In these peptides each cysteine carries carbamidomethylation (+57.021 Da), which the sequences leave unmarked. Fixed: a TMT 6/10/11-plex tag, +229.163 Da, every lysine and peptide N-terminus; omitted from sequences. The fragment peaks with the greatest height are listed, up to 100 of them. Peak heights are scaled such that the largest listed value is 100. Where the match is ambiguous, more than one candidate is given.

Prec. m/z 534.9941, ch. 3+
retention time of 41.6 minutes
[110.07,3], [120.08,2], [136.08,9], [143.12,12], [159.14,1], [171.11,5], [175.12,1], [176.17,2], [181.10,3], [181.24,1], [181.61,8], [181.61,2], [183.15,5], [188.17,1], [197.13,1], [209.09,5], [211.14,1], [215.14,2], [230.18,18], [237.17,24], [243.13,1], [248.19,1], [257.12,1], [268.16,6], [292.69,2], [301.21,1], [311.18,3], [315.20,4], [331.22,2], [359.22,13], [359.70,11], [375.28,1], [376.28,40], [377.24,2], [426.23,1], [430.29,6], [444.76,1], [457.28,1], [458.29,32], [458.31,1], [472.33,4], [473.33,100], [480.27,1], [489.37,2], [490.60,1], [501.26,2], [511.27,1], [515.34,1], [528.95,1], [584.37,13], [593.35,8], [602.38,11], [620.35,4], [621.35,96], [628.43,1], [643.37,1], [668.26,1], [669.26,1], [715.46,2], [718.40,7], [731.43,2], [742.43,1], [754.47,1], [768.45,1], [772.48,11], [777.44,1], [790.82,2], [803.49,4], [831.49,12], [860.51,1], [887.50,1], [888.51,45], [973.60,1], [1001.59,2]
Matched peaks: {"y2": 473.33, "b3": 621.35, "b6": 888.51, "y1": 376.28, "b2": 458.29, "y2^2": 237.17, "y3-H2O": 584.37, "b1": 359.22, "b5": 831.49, "int IG-CO": 143.12, "y3": 602.38, "y5": 772.48, "imm Y": 136.08, "a3": 593.35, "b4": 718.40, "a2": 430.29, "int PI-CO": 183.15, "int IG": 171.11, "a5": 803.49, "a1": 331.22, "y4": 715.46, "b7": 1001.59, "y3-H2O^2": 292.69, "a7": 973.60, "int PI": 211.14, "y5-H2O": 754.47, "a6": 860.51}
Likeliest peptide: EVYPIGIEPK (confidence 99%)
Modifications: only the fixed ones; Precursor mass error: +10.6 ppm; Share of listed intensity explained: 80%; Bonds covered: 9 of 9; Protein match: Trehalose-6-phosphate synthase (otsA, Q8XCE7); Taxon: Escherichia coli; Termini: one end was not made by the enzyme

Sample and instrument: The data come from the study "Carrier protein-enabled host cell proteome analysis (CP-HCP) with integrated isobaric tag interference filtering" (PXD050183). Organism of origin: Escherichia coli. Sample details: strain: DH5-alpha; material: cell lysate digest; medium: LB broth. Peptides were produced with trypsin as the protease. Fragmentation was carried out by HCD, with Orbitrap Fusion as the instrument.